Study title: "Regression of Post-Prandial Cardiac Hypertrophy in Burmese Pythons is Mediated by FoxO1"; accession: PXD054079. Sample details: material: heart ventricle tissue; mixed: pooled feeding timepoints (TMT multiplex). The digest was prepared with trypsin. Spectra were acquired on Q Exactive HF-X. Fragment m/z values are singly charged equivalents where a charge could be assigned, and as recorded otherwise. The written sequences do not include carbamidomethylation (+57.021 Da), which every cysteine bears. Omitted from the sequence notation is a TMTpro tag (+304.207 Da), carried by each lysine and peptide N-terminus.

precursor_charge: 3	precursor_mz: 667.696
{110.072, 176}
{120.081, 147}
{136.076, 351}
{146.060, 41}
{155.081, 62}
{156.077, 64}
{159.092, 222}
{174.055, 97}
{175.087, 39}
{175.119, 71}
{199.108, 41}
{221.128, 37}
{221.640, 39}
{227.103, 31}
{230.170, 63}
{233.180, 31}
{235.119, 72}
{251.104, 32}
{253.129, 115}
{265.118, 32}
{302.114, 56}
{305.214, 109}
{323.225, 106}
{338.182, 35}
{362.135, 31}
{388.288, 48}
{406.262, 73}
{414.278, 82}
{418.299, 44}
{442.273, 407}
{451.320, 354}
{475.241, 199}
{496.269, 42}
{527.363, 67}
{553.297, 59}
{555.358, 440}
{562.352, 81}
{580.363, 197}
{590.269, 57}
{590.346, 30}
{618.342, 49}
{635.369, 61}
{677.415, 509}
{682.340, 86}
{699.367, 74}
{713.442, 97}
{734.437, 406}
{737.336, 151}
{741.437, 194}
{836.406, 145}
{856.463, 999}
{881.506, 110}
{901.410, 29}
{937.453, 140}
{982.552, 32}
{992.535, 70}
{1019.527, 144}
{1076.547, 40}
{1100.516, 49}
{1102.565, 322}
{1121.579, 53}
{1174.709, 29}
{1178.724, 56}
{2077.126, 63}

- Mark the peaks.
  y1 +K at 451.320 | y2 +E at 580.363 | y3 +P at 677.415 | y4 +G at 734.437 | y5 +F at 881.506 | y6 +T at 982.552 | b1 +H at 442.273 | b1^2+ at 221.640 | b2 +L at 555.358 | b3 +W at 741.437 | b4 +D at 856.463 | b5 +Y at 1019.527 | y2-H2O at 562.352 | b6-H2O at 1102.565 | a1 at 414.278 | a2 at 527.363 | a3 at 713.442 | internal-GP at 155.081 | internal-PE-CO at 199.108 | internal-PE at 227.103 | internal-YT at 265.118 | internal-WD at 302.114 | imm H at 110.072 | imm F at 120.081 | imm Y at 136.076 | imm W at 159.092 | whole tag at 305.214

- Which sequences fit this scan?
  HLWDYTFGPEK (confidence 99%)

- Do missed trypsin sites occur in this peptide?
  Missed cleavages: none.

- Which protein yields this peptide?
  Actin-related protein 2 (ACTR2, A0A9F2QXI1), residues 87 to 97.